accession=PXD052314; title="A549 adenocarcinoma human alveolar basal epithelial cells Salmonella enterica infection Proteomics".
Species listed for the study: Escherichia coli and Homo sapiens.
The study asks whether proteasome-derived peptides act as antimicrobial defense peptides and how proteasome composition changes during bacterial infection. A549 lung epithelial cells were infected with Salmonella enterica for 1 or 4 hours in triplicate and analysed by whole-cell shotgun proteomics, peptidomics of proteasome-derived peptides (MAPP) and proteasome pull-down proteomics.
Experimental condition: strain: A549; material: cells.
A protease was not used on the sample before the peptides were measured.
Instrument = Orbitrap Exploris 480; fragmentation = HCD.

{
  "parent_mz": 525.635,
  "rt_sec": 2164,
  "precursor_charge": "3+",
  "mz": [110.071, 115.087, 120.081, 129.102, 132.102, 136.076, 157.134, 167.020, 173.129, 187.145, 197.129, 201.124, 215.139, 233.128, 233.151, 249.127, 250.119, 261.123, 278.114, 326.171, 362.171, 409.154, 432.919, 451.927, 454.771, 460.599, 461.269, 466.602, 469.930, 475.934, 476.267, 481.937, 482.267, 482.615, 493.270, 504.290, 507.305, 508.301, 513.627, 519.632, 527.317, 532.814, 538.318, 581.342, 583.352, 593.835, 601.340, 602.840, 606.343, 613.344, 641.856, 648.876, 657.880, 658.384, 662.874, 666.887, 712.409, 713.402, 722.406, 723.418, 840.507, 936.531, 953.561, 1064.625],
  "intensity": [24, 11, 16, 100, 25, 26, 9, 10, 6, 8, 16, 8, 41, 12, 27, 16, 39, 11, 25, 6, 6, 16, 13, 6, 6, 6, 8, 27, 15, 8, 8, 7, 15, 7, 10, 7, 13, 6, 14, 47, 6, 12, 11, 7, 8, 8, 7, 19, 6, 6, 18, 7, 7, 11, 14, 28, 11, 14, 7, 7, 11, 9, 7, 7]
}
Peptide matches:
#1 ELKEGRQIKPYTL	0.99
PTMs: none; Calculated monoisotopic mass: 1573.8828 Da; Share of listed intensity explained: 38%; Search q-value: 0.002; Protein match: Proteasome subunit beta type-3 (PSMB3, P49720); Position in protein: 75-87; Protein's organism: Homo sapiens; Precursor neutral mass: 1573.883 Da; Stretches of unproven order: G5-R6, Q7-K9, P10-Y11
Annotated peaks: y1 132.10; y2 233.15; y4 493.27; y9^2 538.32; y10^2 602.84; y11^2 666.89; y12^2 723.42; b6 713.40; b12^2 722.41; y10-18^2 593.84; y11-18^2 657.88; y11-17^2 658.38; b4-18 482.27; b8-18 936.53; b9-18 1064.63; b9-18^2 532.81; b10-18^2 581.34; b11-18^2 662.87; a2 215.14; precursor-18^3 519.63; internal PYT 362.17; immonium Y 136.08